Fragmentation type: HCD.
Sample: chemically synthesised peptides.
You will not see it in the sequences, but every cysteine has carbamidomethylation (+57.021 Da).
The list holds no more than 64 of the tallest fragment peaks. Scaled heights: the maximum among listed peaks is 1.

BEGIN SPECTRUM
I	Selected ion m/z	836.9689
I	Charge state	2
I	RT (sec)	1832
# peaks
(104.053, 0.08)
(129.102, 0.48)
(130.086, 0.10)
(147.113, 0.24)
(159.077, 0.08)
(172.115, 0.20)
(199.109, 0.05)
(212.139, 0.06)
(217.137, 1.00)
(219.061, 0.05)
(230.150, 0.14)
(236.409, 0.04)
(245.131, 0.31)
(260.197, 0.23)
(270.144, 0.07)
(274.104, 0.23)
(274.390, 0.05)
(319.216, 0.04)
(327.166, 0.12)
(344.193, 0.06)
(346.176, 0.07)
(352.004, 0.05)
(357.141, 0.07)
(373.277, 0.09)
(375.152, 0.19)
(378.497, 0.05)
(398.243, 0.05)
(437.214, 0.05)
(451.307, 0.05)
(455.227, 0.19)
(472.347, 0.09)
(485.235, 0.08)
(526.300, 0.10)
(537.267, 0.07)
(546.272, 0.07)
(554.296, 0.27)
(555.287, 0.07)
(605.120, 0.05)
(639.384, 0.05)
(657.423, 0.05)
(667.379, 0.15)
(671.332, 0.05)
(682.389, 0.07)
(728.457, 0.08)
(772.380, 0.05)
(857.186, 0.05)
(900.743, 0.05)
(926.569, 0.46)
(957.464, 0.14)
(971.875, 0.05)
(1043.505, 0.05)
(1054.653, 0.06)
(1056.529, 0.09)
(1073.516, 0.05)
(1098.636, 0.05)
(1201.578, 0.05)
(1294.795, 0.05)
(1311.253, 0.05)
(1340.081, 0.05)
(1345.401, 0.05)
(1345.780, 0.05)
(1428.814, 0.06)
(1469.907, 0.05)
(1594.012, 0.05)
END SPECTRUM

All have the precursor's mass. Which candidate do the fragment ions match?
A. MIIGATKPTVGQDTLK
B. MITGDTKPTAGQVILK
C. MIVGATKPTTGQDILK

Answer: B (MITGDTKPTAGQVILK). Matching b and y ions: 4 for A, 14 for B and 5 for C.

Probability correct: 99%
Fragment assignments: y(1) +K at 147.113, y(2) +L at 260.197, y(3) +I at 373.277, y(4) +V at 472.347, y(6) +GQ at 657.423, y(7) +A at 728.457, y(9) +PT at 926.569, y(10) +K at 1054.653, y(14) at 1428.814, b(2) +MI at 245.131, b(3) +T at 346.176, b(11) at 1073.516, b(11)^2 at 537.267, b(12) +Q at 1201.578, y(1)-18 at 129.102, y(1)-17 at 130.086, a(2) at 217.137, int. TG at 159.077, int. TK-18 at 212.139, int. TK at 230.150, int. PTA at 270.144, int. TGD at 274.104, int. PTAG at 327.166, immonium M at 104.053